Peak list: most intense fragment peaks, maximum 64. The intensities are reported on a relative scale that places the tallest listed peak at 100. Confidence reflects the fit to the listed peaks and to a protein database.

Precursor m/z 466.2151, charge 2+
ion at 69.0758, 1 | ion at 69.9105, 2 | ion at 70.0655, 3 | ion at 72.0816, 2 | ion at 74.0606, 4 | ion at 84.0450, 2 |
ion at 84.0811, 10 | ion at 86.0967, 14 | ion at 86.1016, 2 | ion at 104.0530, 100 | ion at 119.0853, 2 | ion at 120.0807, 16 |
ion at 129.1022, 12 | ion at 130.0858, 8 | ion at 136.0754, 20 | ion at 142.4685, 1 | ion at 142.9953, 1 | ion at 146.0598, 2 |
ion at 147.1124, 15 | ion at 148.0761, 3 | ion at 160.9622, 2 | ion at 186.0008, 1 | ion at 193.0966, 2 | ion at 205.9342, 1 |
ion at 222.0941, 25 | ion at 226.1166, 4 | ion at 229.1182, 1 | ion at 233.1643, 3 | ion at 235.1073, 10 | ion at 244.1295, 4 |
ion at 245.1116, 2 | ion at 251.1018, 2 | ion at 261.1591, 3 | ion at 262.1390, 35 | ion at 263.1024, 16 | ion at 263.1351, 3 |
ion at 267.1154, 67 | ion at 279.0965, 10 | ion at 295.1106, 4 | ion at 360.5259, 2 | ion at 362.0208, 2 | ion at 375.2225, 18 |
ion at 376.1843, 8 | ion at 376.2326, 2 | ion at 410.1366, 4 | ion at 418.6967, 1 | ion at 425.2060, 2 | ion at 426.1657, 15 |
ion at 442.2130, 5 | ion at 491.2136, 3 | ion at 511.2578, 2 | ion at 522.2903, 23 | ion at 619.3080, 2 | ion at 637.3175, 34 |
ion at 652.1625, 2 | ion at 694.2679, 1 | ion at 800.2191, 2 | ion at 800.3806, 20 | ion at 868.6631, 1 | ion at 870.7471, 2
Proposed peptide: MYDFLDK
Assignment confidence: firm, 99%
Modified residues: none | Chemical formula: C43H62N8O13S | Cleavages seen: 6 of 6 | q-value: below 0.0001 | Source protein: Large ribosomal subunit protein uL5 (rplE, A0ABM5M3M0) | Location: 96-102 | Organism: Bacillus atrophaeus | Precursor neutral mass: 930.416 Da | Order not shown by the fragments: none
Identified fragments:
imm. K-NH3: 84.0811
imm. L/I: 86.0967
imm. M: 104.0530
imm. F: 120.0807
y1-H2O: 129.1022
y1-NH3: 130.0858
imm. Y: 136.0754
y1: 147.1124
int LD: 229.1182
int FL-CO: 233.1643
int DF-CO: 235.1073
y2-H2O: 244.1295
y2-NH3: 245.1116
int YD-CO: 251.1018
int FL: 261.1591
y2: 262.1390
int DF: 263.1024
a2: 267.1154
int YD: 279.0965
b2: 295.1106
y3: 375.2225
int DFL: 376.1843
b3: 410.1366
int YDF: 426.1657
int DFLD: 491.2136
y4: 522.2903
y5-H2O: 619.3080
y5: 637.3175
y6: 800.3806

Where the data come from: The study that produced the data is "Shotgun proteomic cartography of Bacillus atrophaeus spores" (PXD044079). Taxon: Bacillus atrophaeus ATCC 9372. Sample conditions: strain: ATCC 9372; material: spores; extract: SDS-PAGE single band, trypsin digest. Digestion protease: trypsin. These spectra were measured on Q Exactive HF.